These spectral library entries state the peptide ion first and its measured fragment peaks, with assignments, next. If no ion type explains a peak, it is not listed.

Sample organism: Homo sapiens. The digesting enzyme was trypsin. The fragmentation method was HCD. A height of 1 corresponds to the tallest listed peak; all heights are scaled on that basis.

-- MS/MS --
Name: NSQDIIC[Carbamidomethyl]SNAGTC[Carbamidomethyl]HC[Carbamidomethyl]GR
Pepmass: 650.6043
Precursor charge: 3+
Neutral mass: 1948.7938
Product m/z	norm. int.	ion
101.072	0.18	Q immonium
110.072	0.47	H immonium
133.044	0.24	C(cam) immonium
174.088	0.22	a2
175.120	0.17	y1
201.125	0.23	internal-DI-CO
202.083	0.29	b2
216.099	0.25	internal-SQ
229.120	0.54	internal-DI
232.142	0.27	y2
244.093	0.48	internal-QD
274.122	0.14	internal-IC[Carbamidomethyl]
313.118	0.13	b3-NH3
330.143	0.12	b3
331.126	0.38	internal-SQD
357.178	0.20	internal-QDI
392.171	0.27	y3
428.140	0.15	b4-NH3
445.167	0.14	b4
529.228	0.51	y4
689.263	0.58	y5
847.338	1.00	y7
918.370	0.28	y8
1119.431	0.63	y10
1279.469	0.51	y11
ID confidence: almost certain

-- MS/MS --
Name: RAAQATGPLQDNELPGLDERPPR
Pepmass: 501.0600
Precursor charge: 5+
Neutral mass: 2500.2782
Product m/z	norm. int.	ion
155.081	0.05	internal-GP
175.118	0.03	y1
183.149	0.07	internal-PL-CO
211.143	0.03	internal-PL
244.091	0.04	internal-QD
291.161	0.04	b6-H2O^2
299.183	0.04	b3
300.166	0.03	b6^2
319.670	0.05	b7-H2O^2
327.687	0.17	y5^2
346.188	0.05	y9^3
359.118	0.01	internal-DNE
369.224	0.05	y3
383.191	0.04	internal-PGLD
427.240	0.13	b4
454.230	0.03	internal-PLQD
470.258	0.05	y8^2
488.769	0.03	b10-H2O^2
498.278	0.10	b5
510.270	0.05	y9-NH3^2
518.780	1.00	y9^2
546.284	0.02	b11-H2O^2
555.295	0.02	b11^2
575.323	0.08	y10^2
599.326	0.05	b6
615.988	0.04	y16^3
638.341	0.04	b7-H2O
639.842	0.04	y11^2
656.344	0.09	b7
667.824	0.03	b13-H2O^2
668.324	0.05	b13-NH3^2
676.830	0.08	b13^2
696.865	0.05	y12^2
754.375	0.06	y13^2
809.893	0.02	y14-NH3^2
818.401	0.04	y14^2
866.478	0.04	b9
874.943	0.02	y15^2
922.475	0.02	y8-NH3
994.547	0.03	b10
ID confidence: highly likely

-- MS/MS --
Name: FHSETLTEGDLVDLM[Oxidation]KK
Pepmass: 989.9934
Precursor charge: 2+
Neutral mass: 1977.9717
Product m/z	norm. int.	ion
110.072	0.20	H immonium
120.081	0.02	F immonium
129.102	0.13	y1-H2O
225.098	0.06	internal-HS
257.140	0.16	a2
275.208	0.08	y2
276.139	0.08	internal-M[Oxidation]K
285.134	1.00	b2
354.155	0.08	b3-H2O
358.244	0.07	y3-CH4SO
372.166	0.17	b3
422.245	0.08	y3
471.329	0.19	y4-CH4SO
483.199	0.04	b4-H2O
501.208	0.05	b4
535.328	0.21	y4
584.245	0.11	b5-H2O
586.360	0.10	y5-CH4SO
602.257	0.07	b5
650.355	0.11	y5
687.344	0.03	a6
697.331	0.13	b6-H2O
715.338	0.13	b6
749.427	0.04	y6
798.371	0.05	b7-H2O
798.511	0.09	y7-CH4SO
847.930	0.02	y15^2
862.499	0.09	y7
927.418	0.08	b8-H2O
945.429	0.05	b8
957.992	0.11	p-CH4SO^2
970.563	0.12	y9-CH4SO
1034.556	0.14	y9
1117.485	0.06	b10
1163.599	0.05	y10
1200.650	0.12	y11-CH4SO
1230.574	0.06	b11
1264.648	0.09	y11
1313.731	0.06	y12-CH4SO
1329.630	0.04	b12
1377.722	0.07	y12
1414.777	0.06	y13-CH4SO
1444.662	0.04	b13
1478.782	0.04	y13
1543.819	0.05	y14-CH4SO
1630.863	0.14	y15-CH4SO
1694.834	0.08	y15
ID confidence: almost certain

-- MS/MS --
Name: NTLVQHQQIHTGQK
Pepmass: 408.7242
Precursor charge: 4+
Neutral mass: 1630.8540
Product m/z	norm. int.	ion
110.072	0.29	H immonium
129.103	0.50	y1-H2O
147.114	0.21	y1
188.104	0.22	a2
216.100	0.17	b2
278.127	0.19	internal-HTG-H2O
296.138	0.17	internal-HTG
359.526	0.16	y9^3
402.214	0.33	y10^3
404.222	0.61	p-H2O^4
404.473	0.82	p-H2O^4 M+1
404.727	0.78	p-H2O^4 M+2
433.245	0.17	y4
435.237	1.00	y11^3
461.746	0.15	y8-NH3^2
472.931	0.80	y12^3
506.615	0.24	y13^3
538.788	0.44	y9^2
594.307	0.26	y10-NH3^2
652.351	0.21	y11^2
ID confidence: almost certain